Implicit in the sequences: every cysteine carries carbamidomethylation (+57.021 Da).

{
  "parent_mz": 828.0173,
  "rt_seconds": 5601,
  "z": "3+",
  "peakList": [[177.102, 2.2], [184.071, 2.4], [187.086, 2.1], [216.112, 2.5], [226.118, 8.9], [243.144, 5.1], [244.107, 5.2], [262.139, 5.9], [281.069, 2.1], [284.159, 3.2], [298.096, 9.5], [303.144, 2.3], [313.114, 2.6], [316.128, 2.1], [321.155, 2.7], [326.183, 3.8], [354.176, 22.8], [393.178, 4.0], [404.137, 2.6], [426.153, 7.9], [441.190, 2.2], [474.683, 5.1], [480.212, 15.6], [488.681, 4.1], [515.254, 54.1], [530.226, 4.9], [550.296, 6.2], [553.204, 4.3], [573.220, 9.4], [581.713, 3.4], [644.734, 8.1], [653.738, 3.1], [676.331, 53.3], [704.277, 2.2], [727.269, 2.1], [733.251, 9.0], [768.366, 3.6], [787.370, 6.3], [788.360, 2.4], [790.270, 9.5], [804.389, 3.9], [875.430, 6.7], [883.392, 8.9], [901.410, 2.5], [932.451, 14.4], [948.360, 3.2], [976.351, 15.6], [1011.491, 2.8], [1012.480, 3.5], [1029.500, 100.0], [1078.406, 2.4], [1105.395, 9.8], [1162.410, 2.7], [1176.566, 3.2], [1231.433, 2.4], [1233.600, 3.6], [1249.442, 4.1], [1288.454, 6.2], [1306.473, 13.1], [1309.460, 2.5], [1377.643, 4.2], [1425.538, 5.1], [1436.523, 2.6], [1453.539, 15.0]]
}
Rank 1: CHQFCGWEGSGFPGAQPVSMDK (secure)
Modified residues: only the fixed ones
Elemental formula: C107H152N30O33S3
Calculated monoisotopic mass: 2481.0300 Da
Error: +0.0 ppm
Share of listed intensity explained: 90%
Bonds covered: 18 of 21
Organism: Homo sapiens
Annotation: y10 = 1029.500 | y10++ = 515.254 | y6 = 676.331 | int PGAQ = 354.176 | b7 = 976.351 | y4 = 480.212 | b12 = 1453.539 | y9 = 932.451 | b11 = 1306.473 | b8 = 1105.395 | b6 = 790.270 | b2 = 298.096 | b4 = 573.220 | b5 = 733.251 | int QP = 226.118 | b11-H2O++ = 644.734 | b3 = 426.153 | y8 = 875.430 | y7-NH3 = 787.370 | b11-H2O = 1288.454 | int PGAQPV = 550.296 | y2 = 262.139 | int GW = 244.107 | a12 = 1425.538 | int PVSMD = 530.226 | b8++ = 553.204 | y14 = 1377.643 | b10 = 1249.442 | b7++ = 488.681 | y3 = 393.178 | y7 = 804.389 | y12 = 1233.600 | y10-NH3 = 1012.480 | b9++ = 581.713 | a7 = 948.360 | y11 = 1176.566 | int PVS = 284.159 | b11++ = 653.738 | y10-H2O = 1011.491 | b9 = 1162.410 | b12-NH3 = 1436.523 | int CGW = 404.137 | int GW-CO = 216.112 | b10-H2O = 1231.433 | b12++ = 727.269 | int WE = 316.128

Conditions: The biological source of the sample is Homo sapiens. Enzyme used for proteolysis: trypsin. Fragmentation technique: HCD.